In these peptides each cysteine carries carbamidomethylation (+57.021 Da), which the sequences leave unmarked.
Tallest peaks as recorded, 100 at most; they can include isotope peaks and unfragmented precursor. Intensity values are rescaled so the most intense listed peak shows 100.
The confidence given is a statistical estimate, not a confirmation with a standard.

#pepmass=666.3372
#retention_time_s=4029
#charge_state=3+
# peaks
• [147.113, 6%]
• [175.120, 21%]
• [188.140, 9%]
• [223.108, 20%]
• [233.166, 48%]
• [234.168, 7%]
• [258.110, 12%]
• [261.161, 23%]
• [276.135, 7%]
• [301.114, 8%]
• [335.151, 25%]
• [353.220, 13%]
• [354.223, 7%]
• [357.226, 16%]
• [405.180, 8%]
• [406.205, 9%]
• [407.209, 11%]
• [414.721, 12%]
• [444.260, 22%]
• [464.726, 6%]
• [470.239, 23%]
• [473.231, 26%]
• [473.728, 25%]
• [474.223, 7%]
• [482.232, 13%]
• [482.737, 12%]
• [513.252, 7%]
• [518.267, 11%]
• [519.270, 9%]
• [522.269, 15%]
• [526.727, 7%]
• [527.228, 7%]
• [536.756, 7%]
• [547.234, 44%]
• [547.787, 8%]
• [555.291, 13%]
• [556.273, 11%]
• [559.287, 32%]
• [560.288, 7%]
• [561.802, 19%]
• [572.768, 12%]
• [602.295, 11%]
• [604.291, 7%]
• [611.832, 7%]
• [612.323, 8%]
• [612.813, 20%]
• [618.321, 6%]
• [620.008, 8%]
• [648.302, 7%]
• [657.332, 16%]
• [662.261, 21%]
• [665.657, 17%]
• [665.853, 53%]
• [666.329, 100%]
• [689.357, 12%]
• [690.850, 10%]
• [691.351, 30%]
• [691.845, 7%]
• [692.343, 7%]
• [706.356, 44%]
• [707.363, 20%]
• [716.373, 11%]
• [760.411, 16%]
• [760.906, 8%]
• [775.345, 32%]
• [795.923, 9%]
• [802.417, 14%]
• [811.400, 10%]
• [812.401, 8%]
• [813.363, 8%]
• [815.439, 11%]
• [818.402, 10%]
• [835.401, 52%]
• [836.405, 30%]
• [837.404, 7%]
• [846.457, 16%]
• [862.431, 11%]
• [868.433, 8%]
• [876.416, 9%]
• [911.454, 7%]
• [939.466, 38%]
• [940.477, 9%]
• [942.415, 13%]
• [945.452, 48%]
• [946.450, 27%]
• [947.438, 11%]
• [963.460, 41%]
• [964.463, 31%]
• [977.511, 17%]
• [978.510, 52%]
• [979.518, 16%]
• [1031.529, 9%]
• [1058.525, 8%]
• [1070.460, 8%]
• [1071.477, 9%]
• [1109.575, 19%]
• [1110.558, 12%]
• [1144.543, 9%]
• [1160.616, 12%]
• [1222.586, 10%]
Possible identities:
- IGRPTDNGQIGIIDPDCR 0.99
PTMs: only the fixed ones; Formula: C82H137N27O29S; Monoisotopic mass: 1995.9796 Da; Mass error: +5.1 ppm; Backbone bonds with an ion: 9 of 17; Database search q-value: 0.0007; Neutral mass: 1995.990 Da; Order not shown by the fragments: I1-G8, P15-D16
Explained peaks:
  175.12 y1
  335.15 y2
  406.21 b8²⁺
  470.24 b9²⁺
  473.23 y8²⁺
  473.73 y8²⁺ 13C
  518.27 b10-NH3²⁺
  547.23 y4
  555.29 b11²⁺
  611.83 b12²⁺
  662.26 y5
  775.35 y6
  811.40 b8
  812.40 b8 13C
  939.47 b9
  940.48 b9 13C
  945.45 y8
  946.45 y8 13C
  1058.53 y9
  1109.58 b11

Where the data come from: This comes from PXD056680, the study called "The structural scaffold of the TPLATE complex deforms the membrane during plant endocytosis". The material is from Arabidopsis thaliana. Proteins were digested with trypsin.